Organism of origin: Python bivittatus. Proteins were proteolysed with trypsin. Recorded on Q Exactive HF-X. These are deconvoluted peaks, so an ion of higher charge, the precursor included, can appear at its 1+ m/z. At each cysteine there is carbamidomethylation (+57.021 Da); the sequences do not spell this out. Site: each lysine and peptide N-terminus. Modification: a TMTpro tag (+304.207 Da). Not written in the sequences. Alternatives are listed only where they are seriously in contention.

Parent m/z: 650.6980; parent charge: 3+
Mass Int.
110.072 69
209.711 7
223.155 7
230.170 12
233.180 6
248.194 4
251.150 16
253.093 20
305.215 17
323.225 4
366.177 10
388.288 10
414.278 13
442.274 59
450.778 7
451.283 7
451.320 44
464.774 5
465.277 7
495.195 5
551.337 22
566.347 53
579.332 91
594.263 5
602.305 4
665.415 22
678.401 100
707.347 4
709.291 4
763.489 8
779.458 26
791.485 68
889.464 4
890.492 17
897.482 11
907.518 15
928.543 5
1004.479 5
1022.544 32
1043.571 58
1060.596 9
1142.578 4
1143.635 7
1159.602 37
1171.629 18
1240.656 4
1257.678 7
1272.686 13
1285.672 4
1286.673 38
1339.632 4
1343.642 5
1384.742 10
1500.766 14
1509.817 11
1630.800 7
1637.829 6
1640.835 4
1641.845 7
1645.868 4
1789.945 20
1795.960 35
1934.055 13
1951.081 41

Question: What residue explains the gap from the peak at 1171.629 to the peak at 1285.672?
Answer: Delta = 114.043; match: asparagine (N) (residue mass 114.043).

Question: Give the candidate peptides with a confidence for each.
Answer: HHVLHDQNVDK (99%)

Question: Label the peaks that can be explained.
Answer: 451.320 y1, 566.347 y2, 665.415 y3, 779.458 y4, 907.518 y5, 1022.544 y6, 1159.602 y7, 1272.686 y8, 442.274 b1, 579.332 b2, 678.401 b3, 791.485 b4, 928.543 b5, 464.774 b5²⁺, 1043.571 b6, 1171.629 b7, 1285.672 b8, 1384.742 b9, 890.492 y5-NH3, 1142.578 y7-NH3, 414.278 a1, 551.337 a2, 763.489 a4, 1143.635 a7, 1257.678 a8, 223.155 int LH-CO, 251.150 int LH, 253.093 int HD, 366.177 int LHD, 495.195 int HDQN, 110.072 H immonium, 305.215 tag ion

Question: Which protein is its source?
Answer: 2-oxoglutarate dehydrogenase complex component E1 (OGDH, A0A9F2NUW0), residues 701 to 711.

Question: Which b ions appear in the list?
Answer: b1, b2, b3, b4, b5, b6, b7, b8 and b9.

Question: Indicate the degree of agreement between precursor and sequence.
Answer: Calculated m/z 650.6982 implies an error of -0.3 ppm.